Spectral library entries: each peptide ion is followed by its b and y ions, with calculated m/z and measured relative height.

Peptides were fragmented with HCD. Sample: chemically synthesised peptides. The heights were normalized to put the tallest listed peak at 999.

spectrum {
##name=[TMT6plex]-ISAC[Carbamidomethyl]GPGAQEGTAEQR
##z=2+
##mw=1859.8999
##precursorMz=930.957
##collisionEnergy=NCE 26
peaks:
1200.560|999 (y12)
661.326|969 (y6)
343.254|949 (b1)
1518.660|899 (y15)
303.178|869 (y2)
1558.737|509 (b14)
718.376|430 (b5)
501.323|380 (b3)
1143.539|350 (y11)
430.286|330 (b2)
1360.591|310 (y13)
175.119|280 (y1)
1431.628|250 (y14)
943.487|240 (b8)
1071.545|210 (b9)
918.428|200 (y8)
790.369|140 (y7)
1686.795|120 (b15)
1358.657|110 (b12)
872.450|100 (b7)
989.465|90 (y9)
1429.694|90 (b13)
432.220|80 (y3)
503.257|70 (y4)
600.784|70 (y12^2)
1257.609|70 (b11)
604.305|60 (y5)
759.834|50 (y15^2)
}

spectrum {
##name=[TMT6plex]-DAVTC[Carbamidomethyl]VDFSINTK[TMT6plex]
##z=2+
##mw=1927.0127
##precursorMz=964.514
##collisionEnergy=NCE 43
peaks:
345.197|999 (b1)
416.234|879 (b2)
515.303|539 (b3)
376.276|420 (y1)
990.476|390 (b7)
591.366|300 (y3)
616.350|260 (b4)
776.381|230 (b5)
477.323|220 (y2)
791.482|120 (y5)
938.551|100 (y6)
875.449|90 (b6)
1137.545|80 (b8)
704.450|70 (y4)
1053.578|50 (y7)
1224.577|50 (b9)
}

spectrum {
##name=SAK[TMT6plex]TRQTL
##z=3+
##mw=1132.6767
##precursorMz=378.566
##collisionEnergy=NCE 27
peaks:
488.311|999 (y6^2)
501.798|390 (b7^2)
159.076|250 (b2)
523.830|230 (y7^2)
618.357|230 (y5)
451.274|200 (b6^2)
132.102|140 (y1)
387.245|70 (b5^2)
233.150|60 (y2)
}

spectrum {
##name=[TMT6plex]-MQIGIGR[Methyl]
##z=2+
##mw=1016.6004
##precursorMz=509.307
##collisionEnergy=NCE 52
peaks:
489.269|999 (b2)
361.211|749 (b1)
189.135|679 (y1)
659.375|210 (b4)
602.353|140 (b3)
416.262|130 (y4)
246.156|120 (y2)
529.346|60 (y5)
359.240|30 (y3)
657.404|20 (y6)
}

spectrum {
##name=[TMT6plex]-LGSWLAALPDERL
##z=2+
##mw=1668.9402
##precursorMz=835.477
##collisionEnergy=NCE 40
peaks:
417.246|999 (y3)
673.387|380 (b4)
288.203|300 (y2)
487.308|290 (b3)
857.508|270 (b6)
343.254|260 (b1)
786.471|260 (b5)
928.545|250 (b7)
400.276|160 (b2)
629.325|110 (y5)
884.484|90 (y8)
997.568|40 (y9)
1041.629|30 (b8)
132.102|20 (y1)
}

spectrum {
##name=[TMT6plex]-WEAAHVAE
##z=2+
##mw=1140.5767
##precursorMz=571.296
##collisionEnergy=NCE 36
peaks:
687.366|999 (b4)
412.716|809 (b5^2)
616.329|180 (b3)
462.250|80 (b6^2)
824.425|80 (b5)
545.292|70 (b2)
219.098|60 (y2)
148.060|40 (y1)
497.769|40 (b7^2)
416.250|20 (b1)
455.225|10 (y4)
}

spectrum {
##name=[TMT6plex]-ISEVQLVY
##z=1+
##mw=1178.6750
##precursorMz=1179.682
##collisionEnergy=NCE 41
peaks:
559.329|999 (b3)
430.286|360 (b2)
343.254|350 (b1)
658.397|340 (b4)
786.456|330 (b5)
899.540|30 (b6)
}